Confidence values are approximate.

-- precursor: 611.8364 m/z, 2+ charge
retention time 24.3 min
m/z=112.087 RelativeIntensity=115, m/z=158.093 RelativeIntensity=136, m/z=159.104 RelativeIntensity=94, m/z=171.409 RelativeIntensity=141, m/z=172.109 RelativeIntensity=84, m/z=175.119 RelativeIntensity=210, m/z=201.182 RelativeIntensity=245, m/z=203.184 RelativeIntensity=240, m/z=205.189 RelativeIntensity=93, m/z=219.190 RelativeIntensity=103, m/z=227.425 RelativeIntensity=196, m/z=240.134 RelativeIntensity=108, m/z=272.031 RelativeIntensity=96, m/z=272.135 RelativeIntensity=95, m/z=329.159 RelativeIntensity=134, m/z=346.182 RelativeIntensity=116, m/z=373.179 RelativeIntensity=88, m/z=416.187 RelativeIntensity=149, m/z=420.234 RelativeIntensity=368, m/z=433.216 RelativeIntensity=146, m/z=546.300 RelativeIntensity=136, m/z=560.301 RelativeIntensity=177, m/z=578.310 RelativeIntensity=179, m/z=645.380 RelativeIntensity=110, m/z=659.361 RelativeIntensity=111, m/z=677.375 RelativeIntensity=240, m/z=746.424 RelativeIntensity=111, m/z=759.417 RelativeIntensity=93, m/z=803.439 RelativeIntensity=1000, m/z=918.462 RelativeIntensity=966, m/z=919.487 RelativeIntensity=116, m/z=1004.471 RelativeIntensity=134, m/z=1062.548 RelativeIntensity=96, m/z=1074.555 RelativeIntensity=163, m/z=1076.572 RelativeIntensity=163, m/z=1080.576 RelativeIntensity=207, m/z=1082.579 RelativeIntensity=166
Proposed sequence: [iTRAQ8plex]-DGTVLSGGGR
Assignment confidence: secure, 99%
PTMs: an iTRAQ 8-plex tag on the N-terminus | Formula: C43[13C]7H87N16[15N]O18 | Monoisotopic mass: 1221.6620 Da | Precursor mass error: -3.1 ppm | Bonds covered: 7 of 9 | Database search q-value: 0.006
Matched peaks: y9+ = 803.439 | b1+ = 420.234 | b4+ = 677.375 | y1+ = 175.119 | b3+ = 578.310 | b3-H2O+ = 560.301 | y5-NH3+ = 416.187 | y5+ = 433.216 | y1-NH3+ = 158.093 | y6+ = 546.300 | y4-NH3+ = 329.159 | y4+ = 346.182 | Imm-R-NH3 = 112.087 | b4-H2O+ = 659.361 | y8+ = 746.424 | y7+ = 645.380 | y3-NH3+ = 272.135

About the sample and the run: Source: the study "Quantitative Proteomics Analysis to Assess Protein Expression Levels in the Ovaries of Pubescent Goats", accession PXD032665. Material from Capra hircus was analysed. Recorded for this sample: strain: Anhui white goat; material: ovary; itraq mix: prepubertal and pubertal ovaries. Proteins were digested with trypsin. Spectra were acquired on Q Exactive HF.